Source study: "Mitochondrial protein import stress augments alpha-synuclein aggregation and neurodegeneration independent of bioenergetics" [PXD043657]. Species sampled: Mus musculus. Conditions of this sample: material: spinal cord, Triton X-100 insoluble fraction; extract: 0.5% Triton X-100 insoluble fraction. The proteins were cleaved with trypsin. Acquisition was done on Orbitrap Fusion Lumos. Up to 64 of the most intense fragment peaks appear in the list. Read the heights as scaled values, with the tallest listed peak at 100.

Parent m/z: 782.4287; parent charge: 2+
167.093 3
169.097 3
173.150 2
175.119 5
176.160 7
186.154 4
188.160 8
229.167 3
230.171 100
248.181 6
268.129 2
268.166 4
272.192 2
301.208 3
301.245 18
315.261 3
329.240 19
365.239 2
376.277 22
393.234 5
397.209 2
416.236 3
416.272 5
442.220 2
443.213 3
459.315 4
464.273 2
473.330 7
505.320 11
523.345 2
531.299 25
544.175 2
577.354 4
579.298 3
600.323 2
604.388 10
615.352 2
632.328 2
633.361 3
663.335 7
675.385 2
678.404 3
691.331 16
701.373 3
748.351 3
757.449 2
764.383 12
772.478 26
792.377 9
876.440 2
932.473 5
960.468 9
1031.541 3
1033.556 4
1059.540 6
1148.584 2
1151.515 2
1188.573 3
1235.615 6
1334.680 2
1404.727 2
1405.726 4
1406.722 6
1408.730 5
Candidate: (tmt)-VSDC(cam)TPAVEK(tmt) (0.99)
Elemental formula: C61[13C]8H116N14[15N]2O22S
Precursor mass error: +3.1 ppm
Cleavages seen: 8 of 9
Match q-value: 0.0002
Protein: Golgi reassembly-stacking protein 2 (Gorasp2, Q99JX3)
Order taken from the database: P6-A7
Fragment ions: internal PA 169.097 | cleaved tag 230.171 | internal PAV 268.166 | a1 301.245 | b1 329.240 | y1 376.277 | internal PAVE 397.209 | b2 416.272 | y2 505.320 | b3 531.299 | y3 604.388 | a4 663.335 | b4 691.331 | a5 764.383 | y5 772.478 | b5 792.377 | a7 932.473 | b7 960.468 | a8 1031.541 | y7 1033.556 | b8 1059.540 | y8 1148.584 | b9 1188.573 | y9 1235.615